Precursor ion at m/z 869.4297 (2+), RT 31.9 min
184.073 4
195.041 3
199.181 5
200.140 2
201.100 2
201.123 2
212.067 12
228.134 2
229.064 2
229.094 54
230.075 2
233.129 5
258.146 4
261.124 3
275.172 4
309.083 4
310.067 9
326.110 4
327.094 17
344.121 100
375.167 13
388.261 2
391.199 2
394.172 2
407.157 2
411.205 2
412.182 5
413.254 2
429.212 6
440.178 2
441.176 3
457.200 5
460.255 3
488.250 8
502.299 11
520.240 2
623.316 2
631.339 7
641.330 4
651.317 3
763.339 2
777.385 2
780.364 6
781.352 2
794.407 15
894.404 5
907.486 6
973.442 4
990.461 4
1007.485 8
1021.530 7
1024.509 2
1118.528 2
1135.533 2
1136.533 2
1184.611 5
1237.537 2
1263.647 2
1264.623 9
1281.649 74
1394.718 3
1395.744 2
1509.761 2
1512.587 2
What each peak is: y2 +QK = 275.172, y3 +L = 388.261, y4 +N = 502.299, y5 +E = 631.339, y6 +Y = 794.407, y7 +I = 907.486, y8 +N = 1021.530, y9 +Y = 1184.611, y10 +P = 1281.649, y10(2+) = 641.330, y11 +I = 1394.718, y12 +D = 1509.761, b2 +NN = 229.094, b3 +D = 344.121, b4 +I = 457.200, y2-NH3 = 258.146, y6-NH3 = 777.385, y10-H2O = 1263.647, y10-NH3 = 1264.623, b2-NH3 = 212.067, b3-H2O = 326.110, b3-NH3 = 327.094, b4-NH3 = 440.178, a2 = 201.100, a4 = 429.212, int(NI-CO) = 200.140, int(NI) = 228.134, int(PY-CO) = 233.129, int(PY) = 261.124, int(PYN) = 375.167, int(YNI) = 391.199, int(YEN) = 407.157, int(IPYN) = 488.250, int(NIYE) = 520.240, int(PYNIY) = 651.317
Peptide matches:
  NNDIPYNIYENLQK (0.99)
Formula: C77H116N20O26; Theoretical neutral mass: 1736.8370 Da; Bonds covered: 11 of 13; Precursor neutral mass: 1736.845 Da

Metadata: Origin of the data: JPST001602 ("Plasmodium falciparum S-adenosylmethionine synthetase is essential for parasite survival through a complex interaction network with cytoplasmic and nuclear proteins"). The study characterises S-adenosylmethionine synthetase (PfSAMS) of Plasmodium falciparum with a conditional knockdown and proximity-dependent biotin identification (BioID). Parasite lines expressing PfSAMS fused to GFP-BirA were biotin-labelled, and biotinylated proteins from schizonts or gametocytes were enriched on streptavidin and compared with controls to define the PfSAMS interaction network. The sample: organism: Plasmodium falciparum; strain: NF54; extract: streptavidin pull-down of biotinylated proteins; method: nanoLC-MS/MS Orbitrap Exploris 480 DDA positive mode. Enzyme: trypsin. Which fragmentation method? HCD.